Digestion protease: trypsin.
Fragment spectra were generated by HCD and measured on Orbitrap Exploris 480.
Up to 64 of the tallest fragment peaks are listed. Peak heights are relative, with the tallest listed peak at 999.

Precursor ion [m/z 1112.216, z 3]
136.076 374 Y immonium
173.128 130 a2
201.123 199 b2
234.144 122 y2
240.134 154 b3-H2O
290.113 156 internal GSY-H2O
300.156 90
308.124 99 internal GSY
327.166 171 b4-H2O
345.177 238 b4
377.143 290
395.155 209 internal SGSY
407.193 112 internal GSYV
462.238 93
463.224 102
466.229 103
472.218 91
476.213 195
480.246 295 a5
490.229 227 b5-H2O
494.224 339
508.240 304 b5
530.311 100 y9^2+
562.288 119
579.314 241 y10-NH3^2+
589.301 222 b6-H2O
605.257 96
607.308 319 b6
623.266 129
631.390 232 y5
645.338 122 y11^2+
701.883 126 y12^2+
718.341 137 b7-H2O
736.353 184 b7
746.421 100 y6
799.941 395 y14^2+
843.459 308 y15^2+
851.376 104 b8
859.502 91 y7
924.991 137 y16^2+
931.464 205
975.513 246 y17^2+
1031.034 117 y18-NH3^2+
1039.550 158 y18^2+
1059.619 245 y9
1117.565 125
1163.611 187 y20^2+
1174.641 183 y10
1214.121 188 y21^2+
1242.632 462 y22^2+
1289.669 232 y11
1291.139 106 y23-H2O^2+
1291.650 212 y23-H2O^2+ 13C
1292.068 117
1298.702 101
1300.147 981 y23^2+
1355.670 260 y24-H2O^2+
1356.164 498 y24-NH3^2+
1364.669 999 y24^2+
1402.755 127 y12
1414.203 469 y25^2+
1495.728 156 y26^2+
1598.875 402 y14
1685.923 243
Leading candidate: LSGSYVEN(deam)GTTFQTYSPVIDDSLLDRLQSK (prob. 99%)
Modifications: deamidation on N8
Chemical formula: C146H228N36O53
Calculated mass: 3333.6252 Da
Matched intensity: 83%
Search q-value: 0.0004
Neutral mass: 3333.626 Da
Residues whose order the peaks leave open: L1-S2, G3-S4, T11-F12, P17-V18, S22-L23, R26-Q28, S29-K30